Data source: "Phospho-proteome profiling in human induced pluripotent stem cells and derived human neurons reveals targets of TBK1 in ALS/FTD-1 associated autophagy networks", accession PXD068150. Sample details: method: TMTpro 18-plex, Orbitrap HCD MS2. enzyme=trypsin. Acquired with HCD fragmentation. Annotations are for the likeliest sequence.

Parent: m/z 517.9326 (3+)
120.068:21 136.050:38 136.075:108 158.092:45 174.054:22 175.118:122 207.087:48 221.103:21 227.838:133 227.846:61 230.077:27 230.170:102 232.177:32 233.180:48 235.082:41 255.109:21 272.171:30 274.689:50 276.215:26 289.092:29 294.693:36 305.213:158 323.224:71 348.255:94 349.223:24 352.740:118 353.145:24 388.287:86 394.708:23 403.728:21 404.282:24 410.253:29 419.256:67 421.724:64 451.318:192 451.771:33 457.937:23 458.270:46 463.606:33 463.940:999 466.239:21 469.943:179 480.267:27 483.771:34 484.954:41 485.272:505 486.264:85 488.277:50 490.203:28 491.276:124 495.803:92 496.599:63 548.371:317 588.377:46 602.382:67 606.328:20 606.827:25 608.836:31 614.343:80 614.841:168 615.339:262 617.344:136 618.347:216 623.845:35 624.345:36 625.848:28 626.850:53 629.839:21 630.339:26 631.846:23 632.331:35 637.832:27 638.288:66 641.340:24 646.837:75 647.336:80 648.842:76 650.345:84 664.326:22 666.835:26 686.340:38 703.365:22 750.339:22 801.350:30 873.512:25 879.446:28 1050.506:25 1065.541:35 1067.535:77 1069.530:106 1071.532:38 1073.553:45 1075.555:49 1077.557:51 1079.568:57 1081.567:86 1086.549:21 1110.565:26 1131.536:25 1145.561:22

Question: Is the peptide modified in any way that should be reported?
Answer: Yes; a TMTpro tag on the N-terminus, phosphorylation on S2, oxidation on M3 and a TMTpro tag on K7.

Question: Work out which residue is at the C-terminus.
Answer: K = lysine.

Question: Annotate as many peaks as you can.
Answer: y1 +K[+304.2071] at 451.318, y2 +P at 548.371, y2^2+ at 274.689, y3^2+ +R at 352.740, y4^2+ +D at 410.253, y5^2+ +M[+15.9949] at 483.771, b1 +[+304.2071]-N at 419.256, y5-CH4SO^2+ at 451.771, y6-CH4SO at 1069.530, b2-H3PO4 at 488.277, b4-H3PO4 at 750.339, precursor-H3PO4^3+ at 485.272, precursor-CH4SO^3+ at 496.599, tag ion at 305.213

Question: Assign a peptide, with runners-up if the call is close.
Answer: {"[+304.2071]-NS[+79.9663]M[+15.9949]DRPK[+304.2071]": "secure, 99%"}

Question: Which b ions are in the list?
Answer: b1.

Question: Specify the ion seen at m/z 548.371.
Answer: m/z 548.371 is labelled y2, which refers to the last 2 residues (PK), charge 1+.

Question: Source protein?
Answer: Ensconsin (MAP7, Q14244), residues 267 to 273.